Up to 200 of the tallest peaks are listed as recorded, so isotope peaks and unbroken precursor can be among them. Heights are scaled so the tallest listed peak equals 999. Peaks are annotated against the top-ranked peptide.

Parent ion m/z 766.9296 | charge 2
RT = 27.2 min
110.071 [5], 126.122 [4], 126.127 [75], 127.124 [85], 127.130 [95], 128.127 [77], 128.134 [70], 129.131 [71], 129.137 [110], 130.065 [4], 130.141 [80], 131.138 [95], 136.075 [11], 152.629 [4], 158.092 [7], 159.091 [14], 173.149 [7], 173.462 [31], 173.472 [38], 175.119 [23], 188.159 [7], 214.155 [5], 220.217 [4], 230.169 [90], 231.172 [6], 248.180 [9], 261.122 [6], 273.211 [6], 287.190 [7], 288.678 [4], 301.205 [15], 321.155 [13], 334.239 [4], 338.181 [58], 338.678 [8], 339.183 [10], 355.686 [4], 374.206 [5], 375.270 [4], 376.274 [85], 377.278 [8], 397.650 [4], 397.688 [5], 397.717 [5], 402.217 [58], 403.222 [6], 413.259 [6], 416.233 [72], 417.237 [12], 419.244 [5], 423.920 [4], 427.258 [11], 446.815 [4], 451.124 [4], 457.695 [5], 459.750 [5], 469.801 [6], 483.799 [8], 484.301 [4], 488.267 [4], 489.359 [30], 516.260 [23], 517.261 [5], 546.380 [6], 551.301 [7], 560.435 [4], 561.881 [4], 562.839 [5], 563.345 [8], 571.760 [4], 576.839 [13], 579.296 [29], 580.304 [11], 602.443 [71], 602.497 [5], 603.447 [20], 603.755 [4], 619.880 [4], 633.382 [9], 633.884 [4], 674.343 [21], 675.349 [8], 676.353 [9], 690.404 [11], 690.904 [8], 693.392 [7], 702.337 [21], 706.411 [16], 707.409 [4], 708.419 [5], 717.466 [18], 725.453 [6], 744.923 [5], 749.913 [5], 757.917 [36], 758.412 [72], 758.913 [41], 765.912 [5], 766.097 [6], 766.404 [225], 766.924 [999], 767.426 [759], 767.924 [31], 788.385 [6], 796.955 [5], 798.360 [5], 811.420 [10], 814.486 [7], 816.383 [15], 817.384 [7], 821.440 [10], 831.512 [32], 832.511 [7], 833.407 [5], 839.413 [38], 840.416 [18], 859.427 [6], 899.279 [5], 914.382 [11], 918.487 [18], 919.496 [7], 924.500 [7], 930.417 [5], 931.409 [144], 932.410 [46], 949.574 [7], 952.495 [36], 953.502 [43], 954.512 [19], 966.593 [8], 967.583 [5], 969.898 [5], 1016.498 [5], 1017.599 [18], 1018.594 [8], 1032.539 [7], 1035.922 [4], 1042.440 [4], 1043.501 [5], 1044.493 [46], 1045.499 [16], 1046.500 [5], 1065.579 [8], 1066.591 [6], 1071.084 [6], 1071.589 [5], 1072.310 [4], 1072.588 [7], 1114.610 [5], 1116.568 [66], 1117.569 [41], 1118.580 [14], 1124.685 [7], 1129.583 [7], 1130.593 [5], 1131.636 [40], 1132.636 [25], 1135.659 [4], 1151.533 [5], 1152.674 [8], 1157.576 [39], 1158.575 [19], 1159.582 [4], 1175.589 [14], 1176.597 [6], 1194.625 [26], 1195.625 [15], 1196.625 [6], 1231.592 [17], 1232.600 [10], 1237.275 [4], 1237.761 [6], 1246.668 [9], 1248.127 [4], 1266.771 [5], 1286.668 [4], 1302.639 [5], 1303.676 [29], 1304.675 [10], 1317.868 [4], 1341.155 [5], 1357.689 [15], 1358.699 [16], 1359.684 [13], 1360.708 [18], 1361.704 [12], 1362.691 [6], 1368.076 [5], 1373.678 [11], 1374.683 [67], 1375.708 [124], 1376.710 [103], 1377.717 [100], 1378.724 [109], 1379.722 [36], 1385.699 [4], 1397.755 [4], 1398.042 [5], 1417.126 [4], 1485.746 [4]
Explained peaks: y1 +K(+229.16) at 376.274, y2 +L at 489.359, y3 +L at 602.443, y4 +D at 717.466, y5 +N at 831.512, y6 +W at 1017.599, y7 +N at 1131.636, y8 +D at 1246.668, b1 +(+229.16)-G at 287.190, b2 +D at 402.217, b3 +N at 516.260, b4 +W at 702.337, b5 +N at 816.383, b6 +D at 931.409, b7 +L at 1044.493, b8 +L at 1157.576, y5-NH3 at 814.486, y7-NH3 at 1114.610, b6-NH3 at 914.382, a3 at 488.267, a4 at 674.343, a5 at 788.385, a7 at 1016.498, a8 at 1129.583, precursor-H2O++ at 757.917, precursor-NH3++ at 758.412, precursor++ at 766.924, imm W at 159.091, whole tag at 230.169, reporter ion at 126.122, reporter ion at 126.127, reporter ion at 127.124, reporter ion at 127.130, reporter ion at 128.127, reporter ion at 128.134, reporter ion at 129.131, reporter ion at 129.137, reporter ion at 130.141, reporter ion at 131.138, whole tag iso1 at 231.172, y1 iso1 at 377.278, b2 iso1 at 403.222, b3 iso1 at 517.261, y3 iso1 at 603.447, a4 iso1 at 675.349, precursor-NH3++ iso1 at 758.913, precursor++ iso1 at 767.426, precursor++ iso2 at 767.924, b5 iso1 at 817.384, y5 iso1 at 832.511, b6 iso1 at 932.410, y6 iso1 at 1018.594, b7 iso1 at 1045.499, b7 iso2 at 1046.500, a8 iso1 at 1130.593, y7 iso1 at 1132.636, b8 iso1 at 1158.575, b8 iso2 at 1159.582
Peptide: (+229.16)-GDNWNDLLK(+229.16)
Confidence: 99%
Modified residues: a TMT 6/10/11-plex tag on the N-terminus and a TMT 6/10/11-plex tag on K9
Elemental formula: C63[13C]8H111N15[15N]2O20
Calculated mass: 1531.8400 Da
Explained intensity: 63%
Source protein: Eukaryotic translation initiation factor 4E-like protein (CTHT_0058450, G0SCU4)
Residues: 65-73
Taxon: Chaetomium thermophilum
Precursor neutral mass: 1531.845 Da

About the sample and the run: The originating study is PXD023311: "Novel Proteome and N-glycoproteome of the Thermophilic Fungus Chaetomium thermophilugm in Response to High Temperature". The material is from Thermochaetoides thermophila. Sample conditions: strain: CGMCC 3.17990; material: mycelium; medium: CCM medium; time: 3 days growth; temperature: 30, 50 and 55 °C mixed in one TMT set; fraction: 18. Enzymatic digestion was performed using trypsin. Fragmentation: HCD; instrument: Q Exactive Plus.